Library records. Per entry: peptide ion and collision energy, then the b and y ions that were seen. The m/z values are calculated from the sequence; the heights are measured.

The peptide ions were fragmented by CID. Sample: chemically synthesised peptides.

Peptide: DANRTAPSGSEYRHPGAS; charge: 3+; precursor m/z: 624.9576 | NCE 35
177.09, 1 = y_2
187.07, 1 = b_2
229.11, 1 = b_4²⁺
234.11, 5 = y_3
279.64, 1 = b_5²⁺
301.11, 3 = b_3
312.66, 2 = y_6²⁺
315.15, 3 = b_6²⁺
331.16, 330 = y_4
363.68, 2 = b_7²⁺
394.20, 46 = y_7²⁺
407.20, 2 = b_8²⁺
435.71, 6 = b_9²⁺
457.22, 38 = b_4
458.72, 11 = y_8²⁺
468.22, 11 = y_5
479.22, 10 = b_10²⁺
502.23, 15 = y_9²⁺
530.74, 18 = y_10²⁺
543.74, 9 = b_11²⁺
558.26, 16 = b_5
624.32, 1 = y_6
629.30, 42 = b_6
658.30, 11 = y_13²⁺
703.33, 328 = b_13²⁺
708.83, 19 = y_14²⁺
726.35, 4 = b_7
771.86, 999 = b_14²⁺
786.88, 3 = y_15²⁺
787.38, 81 = y_7
813.38, 21 = b_8
820.38, 5 = b_15²⁺
843.90, 14 = y_16²⁺
848.89, 42 = b_16²⁺
870.41, 33 = b_9
879.42, 1 = y_17²⁺
884.41, 23 = b_17²⁺
916.43, 23 = y_8
957.44, 15 = b_10
1003.46, 11 = y_9
1060.48, 10 = y_10
1086.48, 54 = b_11
1147.51, 8 = y_11
1244.57, 2 = y_12
1249.54, 9 = b_12
1405.65, 3 = b_13

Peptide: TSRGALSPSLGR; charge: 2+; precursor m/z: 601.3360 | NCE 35
175.12, 48 = y_1
189.09, 16 = b_2
232.14, 39 = y_2
308.67, 3 = y_6²⁺
337.19, 14 = b_7²⁺
345.19, 231 = b_3
345.22, 231 = y_3
365.22, 9 = y_7²⁺
400.73, 8 = y_8²⁺
402.21, 65 = b_4
429.23, 42 = b_9²⁺
429.25, 42 = y_9²⁺
432.26, 33 = y_4
473.25, 48 = b_5
485.77, 12 = b_10²⁺
507.30, 190 = y_10²⁺
514.28, 37 = b_11²⁺
529.31, 461 = y_5
550.81, 123 = y_11²⁺
586.33, 530 = b_6
616.34, 401 = y_6
673.36, 323 = b_7
729.43, 316 = y_7
770.42, 19 = b_8
800.46, 146 = y_8
857.45, 999 = b_9
857.48, 999 = y_9
970.53, 211 = b_10
1013.59, 1 = y_10
1027.55, 289 = b_11

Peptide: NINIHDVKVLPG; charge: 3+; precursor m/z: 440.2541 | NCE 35
173.09, 106 = y_2
228.13, 132 = b_2
286.18, 9 = y_3
296.66, 13 = b_5²⁺
306.71, 3 = y_6²⁺
342.18, 13 = b_3
354.18, 7 = b_6²⁺
364.22, 6 = y_7²⁺
385.24, 1 = y_4
432.75, 34 = y_8²⁺
467.76, 5 = b_8²⁺
489.29, 59 = y_9²⁺
513.34, 17 = y_5
517.29, 14 = b_9²⁺
546.31, 999 = y_10²⁺
573.84, 208 = b_10²⁺
592.32, 4 = b_5
602.86, 136 = y_11²⁺
612.41, 6 = y_6
707.35, 2 = b_6
727.43, 15 = y_7
806.42, 13 = b_7
864.49, 2 = y_8
934.51, 1 = b_8
1033.58, 2 = b_9

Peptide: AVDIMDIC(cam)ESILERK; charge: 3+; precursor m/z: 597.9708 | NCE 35
171.11, 68 = b_2
273.17, 1 = y_4²⁺
286.14, 291 = b_3
303.21, 13 = y_2
329.72, 1 = y_5²⁺
373.23, 12 = y_6²⁺
399.22, 149 = b_4
432.26, 7 = y_3
517.77, 28 = y_8²⁺
530.26, 87 = b_5
545.34, 12 = y_4
574.31, 127 = y_9²⁺
631.82, 282 = y_10²⁺
645.29, 18 = b_6
658.42, 8 = y_5
697.34, 999 = y_11²⁺
745.46, 8 = y_6
753.89, 869 = y_12²⁺
758.38, 31 = b_7
823.40, 3 = b_14²⁺
860.93, 40 = y_14²⁺
874.50, 3 = y_7
918.41, 8 = b_8
1034.53, 2 = y_8
1047.45, 2 = b_9
1134.48, 1 = b_10
1147.61, 1 = y_9
1247.56, 1 = b_11
1262.64, 1 = y_10
1360.65, 1 = b_12

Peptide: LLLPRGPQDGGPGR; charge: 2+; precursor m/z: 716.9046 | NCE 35
227.18, 23 = b_2
232.14, 2 = y_2
329.19, 21 = y_3
340.26, 7 = b_3
374.25, 2 = b_7²⁺
386.21, 20 = y_4
392.19, 4 = y_8²⁺
420.70, 2 = y_9²⁺
437.31, 2 = b_4
438.28, 4 = b_8²⁺
443.24, 894 = y_5
524.30, 5 = b_10²⁺
547.28, 72 = y_11²⁺
558.26, 21 = y_6
593.41, 60 = b_5
601.34, 8 = b_12²⁺
603.82, 33 = y_12²⁺
629.85, 6 = b_13²⁺
650.43, 17 = b_6
660.36, 14 = y_13²⁺
686.32, 17 = y_7
747.49, 11 = b_7
783.37, 34 = y_8
840.40, 135 = y_9
875.55, 29 = b_8
990.57, 999 = b_9
996.50, 3 = y_10
1047.59, 19 = b_10
1093.55, 3 = y_11
1104.62, 39 = b_11
1201.67, 2 = b_12
1206.63, 1 = y_12
1258.69, 20 = b_13

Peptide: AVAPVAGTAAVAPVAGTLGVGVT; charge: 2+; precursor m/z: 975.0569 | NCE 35
276.16, 1 = y_3
339.20, 4 = b_4
375.22, 3 = y_4
432.25, 14 = y_5
438.27, 30 = b_5
509.31, 19 = b_6
545.33, 10 = y_6
566.33, 17 = b_7
646.38, 4 = y_7
667.38, 68 = b_8
703.40, 31 = y_8
738.41, 112 = b_9
774.44, 67 = y_9
809.45, 118 = b_10
873.50, 6 = y_10
908.52, 925 = b_11
979.56, 67 = b_12
1041.59, 999 = y_12
1076.61, 3 = b_13
1140.66, 58 = y_13
1175.68, 71 = b_14
1211.70, 60 = y_14
1246.72, 38 = b_15
1282.74, 14 = y_15
1303.74, 8 = b_16
1383.78, 5 = y_16
1404.78, 14 = b_17
1440.81, 14 = y_17
1511.84, 59 = y_18
1517.87, 33 = b_18
1574.89, 9 = b_19
1610.91, 1 = y_19
1673.96, 12 = b_20
1707.96, 6 = y_20
1730.98, 3 = b_21

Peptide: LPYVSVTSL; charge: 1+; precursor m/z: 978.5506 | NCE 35
320.18, 39 = y_3
374.21, 153 = b_3
419.25, 38 = y_4
473.28, 527 = b_4
506.28, 49 = y_5
560.31, 352 = b_5
605.35, 156 = y_6
659.38, 999 = b_6
760.42, 636 = b_7
768.41, 43 = y_7
847.46, 846 = b_8
865.47, 428 = y_8

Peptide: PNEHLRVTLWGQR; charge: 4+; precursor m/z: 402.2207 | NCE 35
152.09, 2 = y_2²⁺
175.12, 49 = y_1
180.60, 31 = y_3²⁺
212.10, 11 = b_2
239.61, 17 = b_4²⁺
273.64, 319 = y_4²⁺
296.15, 10 = b_5²⁺
303.18, 88 = y_2
316.51, 52 = b_8³⁺
330.18, 12 = y_5²⁺
339.20, 28 = y_8³⁺
341.15, 15 = b_3
354.20, 157 = b_9³⁺
360.20, 999 = y_3
374.20, 67 = b_6²⁺
376.89, 11 = y_9³⁺
380.71, 40 = y_6²⁺
422.58, 4 = y_10³⁺
423.73, 19 = b_7²⁺
430.24, 9 = y_7²⁺
435.24, 65 = b_11³⁺
465.59, 140 = y_11³⁺
474.26, 381 = b_8²⁺
477.92, 24 = b_12³⁺
478.20, 24 = b_4
503.61, 33 = y_12³⁺
530.80, 907 = b_9²⁺
546.28, 235 = y_4
564.84, 26 = y_9²⁺
591.29, 7 = b_5
623.84, 73 = b_10²⁺
633.36, 5 = y_10²⁺
652.35, 11 = b_11²⁺
659.36, 2 = y_5
716.38, 1 = b_12²⁺
747.39, 6 = b_6
760.41, 1 = y_6
846.46, 2 = b_7
859.48, 1 = y_7
947.51, 3 = b_8
1060.59, 2 = b_9

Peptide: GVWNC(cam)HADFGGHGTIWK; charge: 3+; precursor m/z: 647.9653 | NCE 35
223.64, 2 = y_3²⁺
274.17, 1 = y_4²⁺
333.19, 74 = y_2
343.18, 31 = b_3
371.21, 95 = y_6²⁺
377.66, 2 = b_6²⁺
413.18, 5 = b_7²⁺
428.23, 62 = y_8²⁺
446.28, 19 = y_3
457.22, 25 = b_4
470.69, 4 = b_8²⁺
501.76, 999 = y_9²⁺
544.22, 14 = b_9²⁺
547.32, 39 = y_4
572.74, 41 = b_10²⁺
601.25, 20 = b_11²⁺
604.35, 196 = y_5
617.25, 45 = b_5
663.32, 293 = y_12²⁺
669.78, 77 = b_12²⁺
698.29, 25 = b_13²⁺
741.40, 47 = y_6
748.81, 63 = b_14²⁺
754.31, 63 = b_6
798.43, 59 = y_7
825.35, 32 = b_7
855.45, 99 = y_8
898.39, 307 = b_16²⁺
940.37, 559 = b_8
1002.52, 64 = y_9
1087.44, 23 = b_9
1117.54, 35 = y_10
1144.46, 13 = b_10
1188.58, 25 = y_11
1201.48, 32 = b_11
1325.64, 9 = y_12
1485.67, 1 = y_13
1496.61, 1 = b_14

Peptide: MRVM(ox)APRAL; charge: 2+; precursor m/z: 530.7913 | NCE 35
203.14, 37 = y_2
264.17, 5 = y_5²⁺
288.15, 243 = b_2
303.15, 8 = b_5²⁺
337.69, 21 = y_6²⁺
359.24, 450 = y_3
387.22, 65 = b_3
387.22, 65 = y_7²⁺
429.73, 412 = b_7²⁺
456.29, 648 = y_4
465.24, 999 = b_8²⁺
465.27, 999 = y_8²⁺
527.33, 7 = y_5
534.25, 12 = b_4
605.29, 196 = b_5
674.37, 130 = y_6
702.34, 58 = b_6
773.43, 287 = y_7
858.44, 5 = b_7
929.48, 51 = b_8
929.53, 51 = y_8

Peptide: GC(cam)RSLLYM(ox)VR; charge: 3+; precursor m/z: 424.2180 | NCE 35
175.12, 49 = y_1
211.12, 15 = y_3²⁺
218.06, 10 = b_2
231.10, 12 = b_4²⁺
274.19, 421 = y_2
287.64, 186 = b_5²⁺
292.65, 454 = y_4²⁺
344.18, 572 = b_6²⁺
349.19, 446 = y_5²⁺
374.16, 85 = b_3
421.22, 4 = y_3
449.25, 19 = y_7²⁺
461.19, 39 = b_4
499.23, 108 = b_8²⁺
527.30, 85 = y_8²⁺
548.77, 55 = b_9²⁺
574.28, 270 = b_5
584.29, 999 = y_4
607.31, 24 = y_9²⁺
687.36, 191 = b_6
697.37, 197 = y_5
810.45, 2 = y_6
850.42, 5 = b_7
897.49, 2 = y_7
997.46, 1 = b_8

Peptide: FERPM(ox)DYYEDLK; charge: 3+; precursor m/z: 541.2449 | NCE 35
217.11, 4 = b_3²⁺
260.20, 310 = y_2
265.64, 4 = b_4²⁺
277.12, 97 = b_2
334.17, 27 = y_5²⁺
339.16, 75 = b_5²⁺
375.22, 35 = y_3
396.67, 135 = b_6²⁺
415.70, 40 = y_6²⁺
433.22, 115 = b_3
473.21, 11 = y_7²⁺
478.20, 277 = b_7²⁺
504.27, 167 = y_4
530.27, 9 = b_4
546.73, 4 = y_8²⁺
559.73, 216 = b_8²⁺
595.26, 134 = y_9²⁺
624.26, 62 = b_9²⁺
667.33, 515 = y_5
673.31, 999 = y_10²⁺
677.31, 49 = b_5
681.77, 535 = b_10²⁺
737.83, 512 = y_11²⁺
738.31, 512 = b_11²⁺
792.33, 117 = b_6
830.39, 73 = y_6
945.42, 57 = y_7
955.40, 103 = b_7
1092.46, 3 = y_8
1118.46, 25 = b_8
1189.51, 1 = y_9
1247.50, 1 = b_9
1345.61, 1 = y_10
1362.53, 5 = b_10

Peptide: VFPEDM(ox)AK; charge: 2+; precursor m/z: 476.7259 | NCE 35
147.11, 4 = y_1
218.15, 7 = y_2
247.14, 320 = b_2
305.13, 1 = y_5²⁺
344.20, 7 = b_3
353.66, 999 = y_6²⁺
365.19, 10 = y_3
427.19, 28 = y_7²⁺
588.27, 8 = b_5
609.25, 11 = y_5
706.31, 947 = y_6
735.30, 4 = b_6
806.34, 4 = b_7
853.38, 3 = y_7

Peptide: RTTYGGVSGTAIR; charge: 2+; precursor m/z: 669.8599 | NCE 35
258.16, 28 = b_2
288.20, 51 = y_2
318.66, 3 = b_6²⁺
352.21, 12 = y_7²⁺
359.20, 94 = b_3
359.24, 94 = y_3
368.19, 21 = b_7²⁺
380.72, 10 = y_8²⁺
409.23, 3 = y_9²⁺
440.22, 31 = b_9²⁺
460.29, 59 = y_4
490.74, 64 = b_10²⁺
490.76, 64 = y_10²⁺
517.31, 234 = y_5
522.27, 78 = b_4
526.26, 19 = b_11²⁺
541.29, 45 = y_11²⁺
579.29, 51 = b_5
582.80, 34 = b_12²⁺
591.81, 2 = y_12²⁺
604.34, 217 = y_6
636.31, 72 = b_6
703.41, 42 = y_7
735.38, 284 = b_7
760.43, 124 = y_8
817.45, 279 = y_9
822.41, 126 = b_8
879.43, 115 = b_9
980.48, 473 = b_10
980.52, 473 = y_10
1051.52, 667 = b_11
1081.56, 327 = y_11
1164.60, 999 = b_12
1182.61, 675 = y_12